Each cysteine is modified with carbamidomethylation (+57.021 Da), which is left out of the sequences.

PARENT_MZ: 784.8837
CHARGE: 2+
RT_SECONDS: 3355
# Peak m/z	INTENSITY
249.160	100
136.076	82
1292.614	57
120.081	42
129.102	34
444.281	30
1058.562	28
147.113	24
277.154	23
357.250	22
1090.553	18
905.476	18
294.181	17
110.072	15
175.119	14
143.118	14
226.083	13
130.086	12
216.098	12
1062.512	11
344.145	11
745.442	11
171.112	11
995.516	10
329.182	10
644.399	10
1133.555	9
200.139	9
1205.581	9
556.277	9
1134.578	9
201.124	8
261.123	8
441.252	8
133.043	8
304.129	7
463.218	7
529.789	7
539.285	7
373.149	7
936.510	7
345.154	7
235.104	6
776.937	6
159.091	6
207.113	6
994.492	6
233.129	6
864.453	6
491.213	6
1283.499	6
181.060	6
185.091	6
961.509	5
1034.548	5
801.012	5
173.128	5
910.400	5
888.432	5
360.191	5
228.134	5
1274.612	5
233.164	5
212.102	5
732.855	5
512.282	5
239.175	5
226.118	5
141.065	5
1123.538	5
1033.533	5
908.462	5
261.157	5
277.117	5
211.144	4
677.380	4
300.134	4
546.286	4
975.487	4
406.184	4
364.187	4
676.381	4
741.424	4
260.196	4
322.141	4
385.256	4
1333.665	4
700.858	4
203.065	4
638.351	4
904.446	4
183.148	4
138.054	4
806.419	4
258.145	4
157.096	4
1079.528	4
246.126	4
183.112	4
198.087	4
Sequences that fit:
1) YISDGQCTSISPLK | 0.99
PTMs: only the fixed ones | Precursor error: -1.5 ppm | Intensity explained: 49% | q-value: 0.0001 | Taxon: Homo sapiens | Measured neutral mass: 1567.753 Da | Residues whose order the peaks leave open: Y1-I2, S9-I10
Fragment assignments:
129.102	y(1)-H2O
130.086	y(1)-NH3
133.043	imm(C(cam))
136.076	imm(Y)
147.113	y(1)
157.096	internal SP-CO
173.128	internal IS-CO
183.112	internal IS-H2O
183.148	internal PL-CO
185.091	internal SP
201.124	internal IS
203.065	internal SD
211.144	internal PL
249.160	a(2)
260.196	y(2)
277.154	b(2)
357.250	y(3)
364.187	b(3)
444.281	y(4)
644.399	y(6)
745.442	y(7)
905.476	y(8)
1033.533	y(9)
1090.553	y(10)
1205.581	y(11)
1274.612	y(12)-H2O
1292.614	y(12)

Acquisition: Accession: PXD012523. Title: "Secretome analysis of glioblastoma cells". The specimen is from Homo sapiens. Recorded for this sample: strain: LN308 glioblastoma cell line; material: conditioned medium (secretome); medium: serum-free DMEM; extract: ethanol-precipitated proteins, tryptic digest. enzyme=trypsin. Fragmentation by HCD; spectra measured on Q Exactive.